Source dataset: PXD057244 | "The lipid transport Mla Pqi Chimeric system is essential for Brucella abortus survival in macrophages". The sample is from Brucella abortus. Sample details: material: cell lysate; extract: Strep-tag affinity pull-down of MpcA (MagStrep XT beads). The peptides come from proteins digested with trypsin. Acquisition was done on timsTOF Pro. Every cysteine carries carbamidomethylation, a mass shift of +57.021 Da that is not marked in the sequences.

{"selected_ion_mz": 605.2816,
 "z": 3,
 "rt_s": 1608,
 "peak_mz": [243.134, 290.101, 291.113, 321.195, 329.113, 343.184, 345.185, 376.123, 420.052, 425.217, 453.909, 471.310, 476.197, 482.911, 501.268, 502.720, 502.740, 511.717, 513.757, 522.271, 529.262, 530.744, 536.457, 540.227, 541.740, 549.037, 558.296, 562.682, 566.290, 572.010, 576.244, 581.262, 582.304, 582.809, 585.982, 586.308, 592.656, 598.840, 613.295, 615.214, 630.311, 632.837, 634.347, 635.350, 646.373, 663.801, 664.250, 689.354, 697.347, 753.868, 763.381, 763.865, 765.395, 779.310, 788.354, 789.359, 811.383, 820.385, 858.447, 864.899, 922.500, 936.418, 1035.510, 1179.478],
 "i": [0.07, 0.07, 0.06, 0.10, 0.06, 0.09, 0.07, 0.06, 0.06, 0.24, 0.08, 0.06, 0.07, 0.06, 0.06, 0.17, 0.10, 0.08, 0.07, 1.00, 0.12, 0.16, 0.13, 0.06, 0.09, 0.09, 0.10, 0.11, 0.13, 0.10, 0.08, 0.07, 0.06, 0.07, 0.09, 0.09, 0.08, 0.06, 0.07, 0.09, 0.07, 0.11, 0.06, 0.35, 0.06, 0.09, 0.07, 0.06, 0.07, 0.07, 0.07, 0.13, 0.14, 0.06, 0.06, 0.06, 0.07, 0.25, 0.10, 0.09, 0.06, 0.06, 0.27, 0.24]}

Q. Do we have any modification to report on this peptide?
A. None.

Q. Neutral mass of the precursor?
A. In daltons, 1812.823, from (m/z − 1.00728) × 3.

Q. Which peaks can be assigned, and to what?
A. 243.134 is int EL, 290.101 is b3, 425.217 is y3, 476.197 is b9++, 522.271 is y4, 582.304 is y10++, 582.809 is y10++ isotope, 632.837 is y11++, 635.350 is y5, 697.347 is y12++, 753.868 is y13-H2O++, 779.310 is b7, 811.383 is y14-H2O++, 820.385 is y14++, 1035.510 is y9, 1179.478 is b11

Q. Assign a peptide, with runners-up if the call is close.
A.
#1 SSDMETKDGVELPSYR, 0.99

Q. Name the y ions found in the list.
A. y3, y4, y5, y9, y10, y11, y12 and y14.